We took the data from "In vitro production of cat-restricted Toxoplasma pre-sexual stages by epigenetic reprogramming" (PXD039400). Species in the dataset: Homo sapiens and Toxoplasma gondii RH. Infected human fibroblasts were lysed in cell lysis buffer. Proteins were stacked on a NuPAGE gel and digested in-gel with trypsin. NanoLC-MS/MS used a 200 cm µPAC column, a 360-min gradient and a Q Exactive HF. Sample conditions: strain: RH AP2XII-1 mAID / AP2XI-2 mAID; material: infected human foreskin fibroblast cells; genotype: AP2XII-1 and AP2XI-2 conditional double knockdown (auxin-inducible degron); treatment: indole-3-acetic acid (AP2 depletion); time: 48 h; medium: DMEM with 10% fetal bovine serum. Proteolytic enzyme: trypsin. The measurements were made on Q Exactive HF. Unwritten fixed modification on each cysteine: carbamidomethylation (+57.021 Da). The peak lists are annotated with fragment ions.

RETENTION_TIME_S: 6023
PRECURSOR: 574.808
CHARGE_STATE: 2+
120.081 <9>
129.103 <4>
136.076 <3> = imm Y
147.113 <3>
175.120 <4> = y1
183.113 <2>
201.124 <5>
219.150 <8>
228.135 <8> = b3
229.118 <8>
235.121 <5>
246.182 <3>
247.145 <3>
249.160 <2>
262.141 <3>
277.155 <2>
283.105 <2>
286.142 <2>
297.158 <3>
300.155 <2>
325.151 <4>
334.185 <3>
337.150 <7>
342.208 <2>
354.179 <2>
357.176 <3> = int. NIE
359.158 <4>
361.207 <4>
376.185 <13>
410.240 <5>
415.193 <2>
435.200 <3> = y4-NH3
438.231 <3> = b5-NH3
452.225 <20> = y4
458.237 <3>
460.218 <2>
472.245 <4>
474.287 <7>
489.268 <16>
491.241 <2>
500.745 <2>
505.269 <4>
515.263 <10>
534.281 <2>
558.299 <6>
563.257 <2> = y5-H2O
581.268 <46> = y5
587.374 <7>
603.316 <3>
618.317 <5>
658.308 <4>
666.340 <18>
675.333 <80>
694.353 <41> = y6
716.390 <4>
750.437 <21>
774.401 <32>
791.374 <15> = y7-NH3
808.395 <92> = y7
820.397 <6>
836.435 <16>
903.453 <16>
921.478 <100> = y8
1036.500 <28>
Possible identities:
1) GGILNIEYGGR (0.99)
PTMs: none
Explained intensity: 45%
Bond coverage: 6 of 10
Source protein: Trehalose-6-phosphate synthase domain-containing protein (BN1205_054550, B9QHQ6)
Neutral mass: 1147.601 Da